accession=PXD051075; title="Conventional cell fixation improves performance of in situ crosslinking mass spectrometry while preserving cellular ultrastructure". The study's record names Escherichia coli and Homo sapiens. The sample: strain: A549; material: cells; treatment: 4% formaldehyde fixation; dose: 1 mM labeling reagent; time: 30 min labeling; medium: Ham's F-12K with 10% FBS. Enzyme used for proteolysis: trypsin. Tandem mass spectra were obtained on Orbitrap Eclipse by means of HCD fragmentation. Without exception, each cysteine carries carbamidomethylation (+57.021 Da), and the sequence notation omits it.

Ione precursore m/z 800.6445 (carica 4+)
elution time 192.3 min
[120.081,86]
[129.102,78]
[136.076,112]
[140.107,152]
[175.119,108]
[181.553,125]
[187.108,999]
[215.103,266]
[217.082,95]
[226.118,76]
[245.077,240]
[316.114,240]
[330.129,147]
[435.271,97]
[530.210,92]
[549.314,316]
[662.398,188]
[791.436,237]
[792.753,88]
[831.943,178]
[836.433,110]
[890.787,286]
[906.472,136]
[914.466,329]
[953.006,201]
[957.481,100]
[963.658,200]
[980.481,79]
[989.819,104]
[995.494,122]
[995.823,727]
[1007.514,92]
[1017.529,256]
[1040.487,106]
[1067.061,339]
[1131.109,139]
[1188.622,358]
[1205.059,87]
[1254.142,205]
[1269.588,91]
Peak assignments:
175.12: y1 +R
435.27: y3 +FL
549.31: y4 +N
662.40: y5 +I
791.44: y6 +E
906.47: y7 +D
1007.51: y8 +T
831.94: y14²⁺
953.01: y16²⁺ +LE
1017.53: y17²⁺ +E
1067.06: y18²⁺ +V
1131.11: y19²⁺ +K
1188.62: y20²⁺ +N(+0.98)
792.75: y20³⁺
1254.14: y21²⁺ +M
836.43: y21³⁺
890.79: y22³⁺ +Y
914.47: y23³⁺ +A
957.48: y24³⁺ +E
995.82: y25³⁺ +D
215.10: b2 +DV
330.13: b3 +D
530.21: b5 +EA
1040.49: b18²⁺
1205.06: b21²⁺ +LTD
1269.59: b22²⁺ +E
187.11: a2
217.08: internal-ES
245.08: internal-DE
316.11: internal-DEA
120.08: Imm-F
136.08: Imm-Y
Call: DVDEAYMN(+0.98)KVELESRLEGLTDEINFLR
How sure: high
Modifications: deamidation on N8; Calculated mass: 3198.5391 Da; Mass error: +3.1 ppm; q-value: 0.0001; Protein match: Keratin, type II cytoskeletal 8 (KRT8, P05787); Position in protein: 199-225; Organism: Homo sapiens; Observed mass: 3198.549 Da